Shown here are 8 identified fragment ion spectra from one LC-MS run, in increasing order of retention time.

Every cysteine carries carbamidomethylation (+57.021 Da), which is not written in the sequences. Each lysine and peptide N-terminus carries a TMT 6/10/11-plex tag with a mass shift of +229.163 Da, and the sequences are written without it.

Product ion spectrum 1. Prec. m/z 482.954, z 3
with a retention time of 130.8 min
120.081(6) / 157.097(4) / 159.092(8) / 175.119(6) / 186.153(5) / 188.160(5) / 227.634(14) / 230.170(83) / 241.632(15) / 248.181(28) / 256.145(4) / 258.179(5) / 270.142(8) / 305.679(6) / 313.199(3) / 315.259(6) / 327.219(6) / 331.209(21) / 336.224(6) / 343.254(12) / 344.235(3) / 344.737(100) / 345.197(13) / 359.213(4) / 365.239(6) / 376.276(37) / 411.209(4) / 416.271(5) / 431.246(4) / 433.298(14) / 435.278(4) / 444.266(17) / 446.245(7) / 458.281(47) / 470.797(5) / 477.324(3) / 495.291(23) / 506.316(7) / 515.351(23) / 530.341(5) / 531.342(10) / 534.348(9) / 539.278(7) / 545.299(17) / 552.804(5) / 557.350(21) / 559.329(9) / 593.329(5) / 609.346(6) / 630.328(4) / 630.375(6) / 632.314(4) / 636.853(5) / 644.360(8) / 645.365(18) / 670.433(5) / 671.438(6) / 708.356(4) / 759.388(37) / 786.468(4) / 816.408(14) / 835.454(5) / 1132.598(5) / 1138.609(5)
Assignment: LDWDGVRK
Match confidence: 99%
Runners-up: none
Matched intensity: 54% | Bonds covered: 6 of 7 | Organism: Homo sapiens
Labelled peaks:
120.081(6) [unassigned] / 157.097(4) [int. GV] / 159.092(8) [imm W] / 175.119(6) [unassigned] / 186.153(5) [unassigned] / 188.160(5) [unassigned] / 227.634(14) [unassigned] / 230.170(83) [tag ion] / 241.632(15) [unassigned] / 248.181(28) [unassigned] / 256.145(4) [unassigned] / 258.179(5) [y2-NH3²⁺] / 270.142(8) [unassigned] / 305.679(6) [unassigned] / 313.199(3) [int. GVR] / 315.259(6) [a1] / 327.219(6) [unassigned] / 331.209(21) [unassigned] / 336.224(6) [y4-NH3²⁺] / 343.254(12) [b1] / 344.235(3) [unassigned] / 344.737(100) [y4²⁺] / 345.197(13) [unassigned] / 359.213(4) [unassigned] / 365.239(6) [unassigned] / 376.276(37) [y1] / 411.209(4) [unassigned] / 416.271(5) [unassigned] / 431.246(4) [unassigned] / 433.298(14) [unassigned] / 435.278(4) [unassigned] / 444.266(17) [unassigned] / 446.245(7) [unassigned] / 458.281(47) [b2] / 470.797(5) [unassigned] / 477.324(3) [unassigned] / 495.291(23) [y6²⁺] / 506.316(7) [unassigned] / 515.351(23) [y2-NH3] / 530.341(5) [unassigned] / 531.342(10) [unassigned] / 534.348(9) [unassigned] / 539.278(7) [unassigned] / 545.299(17) [unassigned] / 552.804(5) [y7²⁺] / 557.350(21) [unassigned] / 559.329(9) [unassigned] / 593.329(5) [unassigned] / 609.346(6) [unassigned] / 630.328(4) [unassigned] / 630.375(6) [unassigned] / 632.314(4) [unassigned] / 636.853(5) [unassigned] / 644.360(8) [b3] / 645.365(18) [unassigned] / 670.433(5) [unassigned] / 671.438(6) [y4-NH3] / 708.356(4) [unassigned] / 759.388(37) [b4] / 786.468(4) [y5-NH3] / 816.408(14) [b5] / 835.454(5) [unassigned] / 1132.598(5) [unassigned] / 1138.609(5) [unassigned]
Looks chimeric with: DVIIADCGK, charge 3, m/z 483.61; its peaks: 433.298 y2, 444.266 b2, 557.350 b3, 593.329 y3, 670.433 b4, 708.356 y4

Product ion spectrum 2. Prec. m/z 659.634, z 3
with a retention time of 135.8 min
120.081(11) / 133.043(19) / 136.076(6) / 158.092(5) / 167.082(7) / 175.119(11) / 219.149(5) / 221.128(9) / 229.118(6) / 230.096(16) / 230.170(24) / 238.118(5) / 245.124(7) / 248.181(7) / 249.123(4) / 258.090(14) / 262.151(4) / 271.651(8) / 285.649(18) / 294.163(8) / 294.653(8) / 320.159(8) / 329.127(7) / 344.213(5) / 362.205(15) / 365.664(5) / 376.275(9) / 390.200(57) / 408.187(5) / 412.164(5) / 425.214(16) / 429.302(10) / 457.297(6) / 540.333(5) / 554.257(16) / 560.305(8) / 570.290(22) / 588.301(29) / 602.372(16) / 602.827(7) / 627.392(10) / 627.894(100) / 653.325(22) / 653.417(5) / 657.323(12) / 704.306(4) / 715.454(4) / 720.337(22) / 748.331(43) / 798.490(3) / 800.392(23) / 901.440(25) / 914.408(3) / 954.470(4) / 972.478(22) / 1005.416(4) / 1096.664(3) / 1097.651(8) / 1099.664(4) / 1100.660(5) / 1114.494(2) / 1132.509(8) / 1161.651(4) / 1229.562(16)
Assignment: CPTCPCATFVEYSR
Match confidence: 99%
Runners-up: none
Matched intensity: 63% | Bonds covered: 12 of 13 | Organism: Homo sapiens
Labelled peaks:
120.081(11) [imm F] / 133.043(19) [imm C(cam)] / 136.076(6) [imm Y] / 158.092(5) [y1-NH3] / 167.082(7) [unassigned] / 175.119(11) [y1] / 219.149(5) [unassigned] / 221.128(9) [int. TF-CO] / 229.118(6) [int. VE] / 230.096(16) [int. CP-CO] / 230.170(24) [tag ion] / 238.118(5) [unassigned] / 245.124(7) [y2-NH3] / 248.181(7) [unassigned] / 249.123(4) [int. TF] / 258.090(14) [int. CP] / 262.151(4) [y2] / 271.651(8) [unassigned] / 285.649(18) [unassigned] / 294.163(8) [unassigned] / 294.653(8) [unassigned] / 320.159(8) [int. ATF] / 329.127(7) [int. PCA] / 344.213(5) [unassigned] / 362.205(15) [a1] / 365.664(5) [unassigned] / 376.275(9) [unassigned] / 390.200(57) [b1] / 408.187(5) [y3-NH3] / 412.164(5) [unassigned] / 425.214(16) [y3] / 429.302(10) [unassigned] / 457.297(6) [unassigned] / 540.333(5) [unassigned] / 554.257(16) [y4] / 560.305(8) [a3] / 570.290(22) [b3-H2O] / 588.301(29) [b3] / 602.372(16) [unassigned] / 602.827(7) [unassigned] / 627.392(10) [unassigned] / 627.894(100) [unassigned] / 653.325(22) [y5] / 653.417(5) [unassigned] / 657.323(12) [unassigned] / 704.306(4) [unassigned] / 715.454(4) [unassigned] / 720.337(22) [a4] / 748.331(43) [b4] / 798.490(3) [unassigned] / 800.392(23) [y6] / 901.440(25) [y7] / 914.408(3) [unassigned] / 954.470(4) [y8-H2O] / 972.478(22) [y8] / 1005.416(4) [b6] / 1096.664(3) [unassigned] / 1097.651(8) [unassigned] / 1099.664(4) [unassigned] / 1100.660(5) [unassigned] / 1114.494(2) [y9-H2O] / 1132.509(8) [y9] / 1161.651(4) [unassigned] / 1229.562(16) [y10]

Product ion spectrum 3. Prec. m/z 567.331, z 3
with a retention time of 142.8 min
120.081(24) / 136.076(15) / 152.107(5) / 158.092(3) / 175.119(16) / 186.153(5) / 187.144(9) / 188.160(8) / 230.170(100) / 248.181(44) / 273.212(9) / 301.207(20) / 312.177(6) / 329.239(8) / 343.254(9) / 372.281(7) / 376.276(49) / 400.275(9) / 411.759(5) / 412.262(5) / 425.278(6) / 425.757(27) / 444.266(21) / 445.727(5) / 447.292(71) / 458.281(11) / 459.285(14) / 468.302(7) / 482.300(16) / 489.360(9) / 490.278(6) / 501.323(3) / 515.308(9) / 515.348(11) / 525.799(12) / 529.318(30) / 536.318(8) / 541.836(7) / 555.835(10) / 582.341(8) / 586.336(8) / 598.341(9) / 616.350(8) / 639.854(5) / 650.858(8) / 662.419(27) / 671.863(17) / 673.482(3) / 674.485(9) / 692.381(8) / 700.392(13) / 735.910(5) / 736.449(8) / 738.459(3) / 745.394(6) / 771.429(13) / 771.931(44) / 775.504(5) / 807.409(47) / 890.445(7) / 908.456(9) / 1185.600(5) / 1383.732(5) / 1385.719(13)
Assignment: AVEYDTLFRK
Match confidence: 99%
Runners-up: none
Matched intensity: 52% | Bonds covered: 7 of 9 | Organism: Homo sapiens
Labelled peaks:
120.081(24) [imm F] / 136.076(15) [imm Y] / 152.107(5) [unassigned] / 158.092(3) [unassigned] / 175.119(16) [unassigned] / 186.153(5) [unassigned] / 187.144(9) [unassigned] / 188.160(8) [unassigned] / 230.170(100) [tag ion] / 248.181(44) [unassigned] / 273.212(9) [a1] / 301.207(20) [b1] / 312.177(6) [unassigned] / 329.239(8) [unassigned] / 343.254(9) [unassigned] / 372.281(7) [a2] / 376.276(49) [y1] / 400.275(9) [b2] / 411.759(5) [unassigned] / 412.262(5) [unassigned] / 425.278(6) [unassigned] / 425.757(27) [unassigned] / 444.266(21) [unassigned] / 445.727(5) [unassigned] / 447.292(71) [y5²⁺] / 458.281(11) [unassigned] / 459.285(14) [unassigned] / 468.302(7) [unassigned] / 482.300(16) [unassigned] / 489.360(9) [unassigned] / 490.278(6) [unassigned] / 501.323(3) [a3] / 515.308(9) [unassigned] / 515.348(11) [y2-NH3] / 525.799(12) [unassigned] / 529.318(30) [b3] / 536.318(8) [unassigned] / 541.836(7) [unassigned] / 555.835(10) [unassigned] / 582.341(8) [unassigned] / 586.336(8) [y7²⁺] / 598.341(9) [unassigned] / 616.350(8) [unassigned] / 639.854(5) [unassigned] / 650.858(8) [y8²⁺] / 662.419(27) [y3-NH3] / 671.863(17) [unassigned] / 673.482(3) [unassigned] / 674.485(9) [unassigned] / 692.381(8) [b4] / 700.392(13) [y9²⁺] / 735.910(5) [unassigned] / 736.449(8) [unassigned] / 738.459(3) [unassigned] / 745.394(6) [unassigned] / 771.429(13) [unassigned] / 771.931(44) [unassigned] / 775.504(5) [y4-NH3] / 807.409(47) [b5] / 890.445(7) [b6-H2O] / 908.456(9) [b6] / 1185.600(5) [unassigned] / 1383.732(5) [unassigned] / 1385.719(13) [unassigned]

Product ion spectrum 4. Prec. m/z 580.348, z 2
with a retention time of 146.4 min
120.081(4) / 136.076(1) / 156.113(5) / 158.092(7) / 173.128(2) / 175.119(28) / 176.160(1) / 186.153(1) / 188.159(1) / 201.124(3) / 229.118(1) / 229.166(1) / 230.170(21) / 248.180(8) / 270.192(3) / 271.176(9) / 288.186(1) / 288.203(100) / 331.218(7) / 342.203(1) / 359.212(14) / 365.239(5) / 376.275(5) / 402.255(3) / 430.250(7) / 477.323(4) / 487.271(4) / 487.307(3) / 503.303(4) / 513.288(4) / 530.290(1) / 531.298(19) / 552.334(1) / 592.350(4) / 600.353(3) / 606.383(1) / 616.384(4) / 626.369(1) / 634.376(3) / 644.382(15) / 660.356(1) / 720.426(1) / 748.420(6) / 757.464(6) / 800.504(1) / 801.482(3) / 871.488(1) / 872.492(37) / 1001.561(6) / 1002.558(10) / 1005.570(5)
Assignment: EATLLDLR
Match confidence: 99%
Runners-up: none
Matched intensity: 76% | Bonds covered: 7 of 7 | Organism: Homo sapiens
Labelled peaks:
120.081(4) [unassigned] / 136.076(1) [unassigned] / 156.113(5) [unassigned] / 158.092(7) [y1-NH3] / 173.128(2) [unassigned] / 175.119(28) [y1] / 176.160(1) [unassigned] / 186.153(1) [unassigned] / 188.159(1) [unassigned] / 201.124(3) [int. LD-CO] / 229.118(1) [int. LD] / 229.166(1) [unassigned] / 230.170(21) [tag ion] / 248.180(8) [unassigned] / 270.192(3) [y2-H2O] / 271.176(9) [y2-NH3] / 288.186(1) [unassigned] / 288.203(100) [y2] / 331.218(7) [a1] / 342.203(1) [int. LLD] / 359.212(14) [b1] / 365.239(5) [unassigned] / 376.275(5) [unassigned] / 402.255(3) [a2] / 430.250(7) [b2] / 477.323(4) [unassigned] / 487.271(4) [unassigned] / 487.307(3) [unassigned] / 503.303(4) [a3] / 513.288(4) [b3-H2O] / 530.290(1) [unassigned] / 531.298(19) [b3] / 552.334(1) [unassigned] / 592.350(4) [unassigned] / 600.353(3) [unassigned] / 606.383(1) [unassigned] / 616.384(4) [a4] / 626.369(1) [b4-H2O] / 634.376(3) [unassigned] / 644.382(15) [b4] / 660.356(1) [unassigned] / 720.426(1) [unassigned] / 748.420(6) [unassigned] / 757.464(6) [b5] / 800.504(1) [unassigned] / 801.482(3) [y7] / 871.488(1) [unassigned] / 872.492(37) [b6] / 1001.561(6) [unassigned] / 1002.558(10) [unassigned] / 1005.570(5) [unassigned]

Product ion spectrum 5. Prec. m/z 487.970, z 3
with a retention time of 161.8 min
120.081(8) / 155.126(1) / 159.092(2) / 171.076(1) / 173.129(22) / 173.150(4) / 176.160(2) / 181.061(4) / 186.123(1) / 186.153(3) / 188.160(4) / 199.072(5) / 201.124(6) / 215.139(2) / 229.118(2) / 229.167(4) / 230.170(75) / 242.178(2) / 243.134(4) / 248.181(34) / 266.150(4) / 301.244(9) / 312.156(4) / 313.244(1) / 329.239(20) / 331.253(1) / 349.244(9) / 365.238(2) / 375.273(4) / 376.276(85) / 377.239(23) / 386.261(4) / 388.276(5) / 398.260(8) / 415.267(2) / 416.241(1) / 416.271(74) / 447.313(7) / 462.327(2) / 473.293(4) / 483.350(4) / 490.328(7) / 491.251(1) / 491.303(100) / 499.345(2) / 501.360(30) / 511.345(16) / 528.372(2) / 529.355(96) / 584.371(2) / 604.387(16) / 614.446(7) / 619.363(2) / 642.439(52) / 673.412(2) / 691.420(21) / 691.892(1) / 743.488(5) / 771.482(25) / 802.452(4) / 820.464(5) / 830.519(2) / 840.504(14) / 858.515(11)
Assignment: VSILESLDK
Match confidence: 99%
Runners-up: none
Matched intensity: 82% | Bonds covered: 8 of 8 | Organism: Homo sapiens
Labelled peaks:
120.081(8) [unassigned] / 155.126(1) [unassigned] / 159.092(2) [unassigned] / 171.076(1) [unassigned] / 173.129(22) [int. SI-CO] / 173.150(4) [unassigned] / 176.160(2) [unassigned] / 181.061(4) [unassigned] / 186.123(1) [unassigned] / 186.153(3) [unassigned] / 188.160(4) [unassigned] / 199.072(5) [unassigned] / 201.124(6) [int. SI] / 215.139(2) [int. LE-CO] / 229.118(2) [int. LD] / 229.167(4) [unassigned] / 230.170(75) [tag ion] / 242.178(2) [unassigned] / 243.134(4) [int. LE] / 248.181(34) [unassigned] / 266.150(4) [unassigned] / 301.244(9) [a1] / 312.156(4) [unassigned] / 313.244(1) [unassigned] / 329.239(20) [b1] / 331.253(1) [unassigned] / 349.244(9) [unassigned] / 365.238(2) [unassigned] / 375.273(4) [unassigned] / 376.276(85) [y1] / 377.239(23) [unassigned] / 386.261(4) [unassigned] / 388.276(5) [a2] / 398.260(8) [b2-H2O] / 415.267(2) [unassigned] / 416.241(1) [unassigned] / 416.271(74) [b2] / 447.313(7) [unassigned] / 462.327(2) [unassigned] / 473.293(4) [y2-H2O] / 483.350(4) [unassigned] / 490.328(7) [unassigned] / 491.251(1) [unassigned] / 491.303(100) [y2] / 499.345(2) [unassigned] / 501.360(30) [a3] / 511.345(16) [b3-H2O] / 528.372(2) [unassigned] / 529.355(96) [b3] / 584.371(2) [unassigned] / 604.387(16) [y3] / 614.446(7) [a4] / 619.363(2) [unassigned] / 642.439(52) [b4] / 673.412(2) [y4-H2O] / 691.420(21) [y4] / 691.892(1) [unassigned] / 743.488(5) [a5] / 771.482(25) [b5] / 802.452(4) [y5-H2O] / 820.464(5) [y5] / 830.519(2) [a6] / 840.504(14) [b6-H2O] / 858.515(11) [b6]

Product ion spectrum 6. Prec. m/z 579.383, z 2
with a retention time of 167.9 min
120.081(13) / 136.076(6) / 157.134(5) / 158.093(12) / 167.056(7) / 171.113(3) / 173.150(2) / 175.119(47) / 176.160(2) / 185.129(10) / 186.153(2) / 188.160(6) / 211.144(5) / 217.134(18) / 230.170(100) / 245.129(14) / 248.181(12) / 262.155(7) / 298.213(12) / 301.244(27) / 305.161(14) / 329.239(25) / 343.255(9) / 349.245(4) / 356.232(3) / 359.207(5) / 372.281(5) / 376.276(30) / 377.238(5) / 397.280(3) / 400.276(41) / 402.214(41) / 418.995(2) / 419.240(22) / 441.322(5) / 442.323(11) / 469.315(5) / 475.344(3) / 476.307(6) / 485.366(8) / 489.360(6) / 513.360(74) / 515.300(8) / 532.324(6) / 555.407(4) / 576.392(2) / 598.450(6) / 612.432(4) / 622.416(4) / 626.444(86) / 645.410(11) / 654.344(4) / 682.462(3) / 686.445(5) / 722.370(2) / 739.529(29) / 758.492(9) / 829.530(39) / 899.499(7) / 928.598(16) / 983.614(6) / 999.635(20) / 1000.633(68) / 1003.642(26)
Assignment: VAIIIPFR
Match confidence: 85%
Runners-up: VAILIPFR [10%]
Matched intensity: 69% | Bonds covered: 6 of 7
Labelled peaks under the best match:
120.081(13) [imm F] / 136.076(6) [unassigned] / 157.134(5) [int. AI-CO] / 158.093(12) [y1-NH3] / 167.056(7) [unassigned] / 171.113(3) [unassigned] / 173.150(2) [unassigned] / 175.119(47) [y1] / 176.160(2) [unassigned] / 185.129(10) [int. AI] / 186.153(2) [unassigned] / 188.160(6) [unassigned] / 211.144(5) [int. IP] / 217.134(18) [int. PF-CO] / 230.170(100) [tag ion] / 245.129(14) [int. PF] / 248.181(12) [unassigned] / 262.155(7) [unassigned] / 298.213(12) [int. AII] / 301.244(27) [a1] / 305.161(14) [y2-NH3] / 329.239(25) [b1] / 343.255(9) [unassigned] / 349.245(4) [unassigned] / 356.232(3) [unassigned] / 359.207(5) [unassigned] / 372.281(5) [a2] / 376.276(30) [unassigned] / 377.238(5) [unassigned] / 397.280(3) [unassigned] / 400.276(41) [b2] / 402.214(41) [y3-NH3] / 418.995(2) [unassigned] / 419.240(22) [y3] / 441.322(5) [unassigned] / 442.323(11) [unassigned] / 469.315(5) [unassigned] / 475.344(3) [unassigned] / 476.307(6) [unassigned] / 485.366(8) [a3] / 489.360(6) [unassigned] / 513.360(74) [b3] / 515.300(8) [y4-NH3] / 532.324(6) [y4] / 555.407(4) [unassigned] / 576.392(2) [unassigned] / 598.450(6) [a4] / 612.432(4) [unassigned] / 622.416(4) [unassigned] / 626.444(86) [b4] / 645.410(11) [y5] / 654.344(4) [unassigned] / 682.462(3) [unassigned] / 686.445(5) [unassigned] / 722.370(2) [unassigned] / 739.529(29) [b5] / 758.492(9) [y6] / 829.530(39) [y7] / 899.499(7) [unassigned] / 928.598(16) [unassigned] / 983.614(6) [unassigned] / 999.635(20) [unassigned] / 1000.633(68) [unassigned] / 1003.642(26) [unassigned]

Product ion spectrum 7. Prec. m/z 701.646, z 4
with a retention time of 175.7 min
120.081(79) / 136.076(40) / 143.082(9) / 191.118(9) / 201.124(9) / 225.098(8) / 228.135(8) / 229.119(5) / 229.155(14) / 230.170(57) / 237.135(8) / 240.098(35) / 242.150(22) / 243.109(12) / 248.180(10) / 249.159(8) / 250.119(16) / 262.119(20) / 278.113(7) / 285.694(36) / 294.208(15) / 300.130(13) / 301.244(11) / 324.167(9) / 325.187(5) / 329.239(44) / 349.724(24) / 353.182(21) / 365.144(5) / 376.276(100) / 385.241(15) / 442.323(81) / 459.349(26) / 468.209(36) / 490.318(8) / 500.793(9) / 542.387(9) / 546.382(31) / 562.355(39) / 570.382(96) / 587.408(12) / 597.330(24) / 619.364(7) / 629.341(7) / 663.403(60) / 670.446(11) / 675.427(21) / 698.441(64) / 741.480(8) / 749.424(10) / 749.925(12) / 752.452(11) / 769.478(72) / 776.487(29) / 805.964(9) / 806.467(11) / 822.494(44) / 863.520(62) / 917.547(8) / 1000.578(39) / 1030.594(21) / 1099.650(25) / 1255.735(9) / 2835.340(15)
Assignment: VLQQAFNYLNQGVVHSITWK
Match confidence: 99%
Runners-up: none
Matched intensity: 72% | Bonds covered: 16 of 19 | Organism: Homo sapiens
Labelled peaks:
120.081(79) [imm F] / 136.076(40) [imm Y] / 143.082(9) [unassigned] / 191.118(9) [unassigned] / 201.124(9) [int. SI] / 225.098(8) [int. HS] / 228.135(8) [int. LN] / 229.119(5) [unassigned] / 229.155(14) [unassigned] / 230.170(57) [tag ion] / 237.135(8) [int. VH] / 240.098(35) [unassigned] / 242.150(22) [int. LQ] / 243.109(12) [int. NQ] / 248.180(10) [unassigned] / 249.159(8) [unassigned] / 250.119(16) [int. NY-CO] / 262.119(20) [int. FN] / 278.113(7) [int. NY] / 285.694(36) [unassigned] / 294.208(15) [unassigned] / 300.130(13) [int. NQG] / 301.244(11) [a1] / 324.167(9) [int. VHS] / 325.187(5) [unassigned] / 329.239(44) [b1] / 349.724(24) [unassigned] / 353.182(21) [unassigned] / 365.144(5) [unassigned] / 376.276(100) [y1] / 385.241(15) [unassigned] / 442.323(81) [b2] / 459.349(26) [unassigned] / 468.209(36) [unassigned] / 490.318(8) [unassigned] / 500.793(9) [y6²⁺] / 542.387(9) [a3] / 546.382(31) [unassigned] / 562.355(39) [y2] / 570.382(96) [b3] / 587.408(12) [unassigned] / 597.330(24) [unassigned] / 619.364(7) [y9-H2O²⁺] / 629.341(7) [unassigned] / 663.403(60) [y3] / 670.446(11) [a4] / 675.427(21) [unassigned] / 698.441(64) [b4] / 741.480(8) [a5] / 749.424(10) [y11²⁺] / 749.925(12) [y11²⁺ 13C] / 752.452(11) [b5-NH3] / 769.478(72) [b5] / 776.487(29) [y4] / 805.964(9) [y12²⁺] / 806.467(11) [y12²⁺ 13C] / 822.494(44) [unassigned] / 863.520(62) [y5] / 917.547(8) [unassigned] / 1000.578(39) [y6] / 1030.594(21) [b7] / 1099.650(25) [y7] / 1255.735(9) [y9] / 2835.340(15) [unassigned]

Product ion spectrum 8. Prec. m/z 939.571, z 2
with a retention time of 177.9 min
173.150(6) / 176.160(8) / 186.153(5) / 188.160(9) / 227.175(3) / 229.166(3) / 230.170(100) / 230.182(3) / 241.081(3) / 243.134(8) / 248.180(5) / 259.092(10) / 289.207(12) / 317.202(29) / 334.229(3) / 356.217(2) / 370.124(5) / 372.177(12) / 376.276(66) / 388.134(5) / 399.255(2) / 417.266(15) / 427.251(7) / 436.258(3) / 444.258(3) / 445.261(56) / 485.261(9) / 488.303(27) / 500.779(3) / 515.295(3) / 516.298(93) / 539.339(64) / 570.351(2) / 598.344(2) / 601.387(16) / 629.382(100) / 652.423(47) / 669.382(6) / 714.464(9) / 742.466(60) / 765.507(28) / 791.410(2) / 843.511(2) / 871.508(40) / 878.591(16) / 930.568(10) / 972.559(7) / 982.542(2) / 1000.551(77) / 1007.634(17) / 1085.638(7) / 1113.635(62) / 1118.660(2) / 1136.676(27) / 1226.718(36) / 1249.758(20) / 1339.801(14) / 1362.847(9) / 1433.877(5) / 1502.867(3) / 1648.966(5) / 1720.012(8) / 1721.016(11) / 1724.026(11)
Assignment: SQALIEELLLYK
Match confidence: 99%
Runners-up: none
Matched intensity: 90% | Bonds covered: 11 of 11 | Organism: Homo sapiens
Labelled peaks:
173.150(6) [unassigned] / 176.160(8) [unassigned] / 186.153(5) [unassigned] / 188.160(9) [unassigned] / 227.175(3) [int. LI] / 229.166(3) [unassigned] / 230.170(100) [tag ion] / 230.182(3) [unassigned] / 241.081(3) [int. EE-H2O] / 243.134(8) [int. IE] / 248.180(5) [unassigned] / 259.092(10) [int. EE] / 289.207(12) [a1] / 317.202(29) [b1] / 334.229(3) [unassigned] / 356.217(2) [int. LIE] / 370.124(5) [unassigned] / 372.177(12) [int. IEE] / 376.276(66) [y1] / 388.134(5) [unassigned] / 399.255(2) [unassigned] / 417.266(15) [a2] / 427.251(7) [b2-H2O] / 436.258(3) [unassigned] / 444.258(3) [unassigned] / 445.261(56) [b2] / 485.261(9) [int. LIEE] / 488.303(27) [a3] / 500.779(3) [unassigned] / 515.295(3) [unassigned] / 516.298(93) [b3] / 539.339(64) [y2] / 570.351(2) [unassigned] / 598.344(2) [unassigned] / 601.387(16) [a4] / 629.382(100) [b4] / 652.423(47) [y3] / 669.382(6) [unassigned] / 714.464(9) [unassigned] / 742.466(60) [b5] / 765.507(28) [y4] / 791.410(2) [unassigned] / 843.511(2) [a6] / 871.508(40) [b6] / 878.591(16) [y5] / 930.568(10) [prec-H2O²⁺] / 972.559(7) [a7] / 982.542(2) [b7-H2O] / 1000.551(77) [b7] / 1007.634(17) [y6] / 1085.638(7) [a8] / 1113.635(62) [b8] / 1118.660(2) [y7-H2O] / 1136.676(27) [y7] / 1226.718(36) [b9] / 1249.758(20) [y8] / 1339.801(14) [b10] / 1362.847(9) [y9] / 1433.877(5) [y10] / 1502.867(3) [b11] / 1648.966(5) [unassigned] / 1720.012(8) [unassigned] / 1721.016(11) [unassigned] / 1724.026(11) [unassigned]

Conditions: Material from Homo sapiens was analysed. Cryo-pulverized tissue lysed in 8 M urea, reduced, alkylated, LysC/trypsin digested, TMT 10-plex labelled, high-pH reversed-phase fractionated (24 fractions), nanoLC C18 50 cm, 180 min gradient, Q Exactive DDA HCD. Conditions of this sample: material: lung tissue; clinical group: never-smoker lung adenocarcinoma without EGFR or ALK alteration; extract: tryptic peptides, high-pH reversed-phase fraction, global proteome; fraction: 11. The enzyme used for digestion was trypsin. Acquired on Q Exactive with HCD.